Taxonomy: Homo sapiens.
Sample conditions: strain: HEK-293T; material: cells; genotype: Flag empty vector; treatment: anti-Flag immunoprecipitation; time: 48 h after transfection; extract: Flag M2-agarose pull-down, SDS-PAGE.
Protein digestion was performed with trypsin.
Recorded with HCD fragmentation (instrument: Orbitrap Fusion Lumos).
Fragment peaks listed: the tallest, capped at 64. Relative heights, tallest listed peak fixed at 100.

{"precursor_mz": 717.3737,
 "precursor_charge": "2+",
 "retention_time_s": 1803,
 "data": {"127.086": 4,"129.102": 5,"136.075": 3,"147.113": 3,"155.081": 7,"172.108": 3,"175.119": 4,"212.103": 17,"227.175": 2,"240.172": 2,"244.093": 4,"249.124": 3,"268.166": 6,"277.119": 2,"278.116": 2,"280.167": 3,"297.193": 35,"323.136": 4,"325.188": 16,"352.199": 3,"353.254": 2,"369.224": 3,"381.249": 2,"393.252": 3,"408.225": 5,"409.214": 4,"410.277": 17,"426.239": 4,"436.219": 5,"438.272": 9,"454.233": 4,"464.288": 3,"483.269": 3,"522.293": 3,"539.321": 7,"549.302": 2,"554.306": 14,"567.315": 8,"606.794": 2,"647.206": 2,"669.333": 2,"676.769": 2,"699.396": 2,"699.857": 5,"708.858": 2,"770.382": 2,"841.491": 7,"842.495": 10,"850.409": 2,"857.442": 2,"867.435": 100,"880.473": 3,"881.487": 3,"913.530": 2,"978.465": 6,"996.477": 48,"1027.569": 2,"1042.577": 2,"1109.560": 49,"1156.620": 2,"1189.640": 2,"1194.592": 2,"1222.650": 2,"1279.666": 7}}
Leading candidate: GPGLLEPTDAGGPPR - high
Modifications: none; Formula: C62H100N18O21; Mass error: +1.3 ppm; Explained intensity: 77%; Cleavages seen: 11 of 14; Protein: Scavenger receptor class F member 2 (SCARF2, Q96GP6); Observed mass: 1432.733 Da
Annotation: 127.086 = a(2); 155.081 = b(2); 175.119 = y(1); 212.103 = b(3); 227.175 = internal LL; 244.093 = internal DAG; 268.166 = internal PGL; 297.193 = a(4); 325.188 = b(4); 352.199 = y(3)-NH3; 369.224 = y(3); 381.249 = internal PGLL; 410.277 = a(5); 438.272 = b(5); 483.269 = y(5); 539.321 = a(6); 549.302 = b(6)-H2O; 554.306 = y(6); 567.315 = b(6); 669.333 = y(7); 708.858 = precursor-NH3++; 770.382 = y(8); 850.409 = y(9)-NH3; 867.435 = y(9); 978.465 = y(10)-H2O; 996.477 = y(10); 1109.560 = y(11); 1222.650 = y(12); 1279.666 = y(13)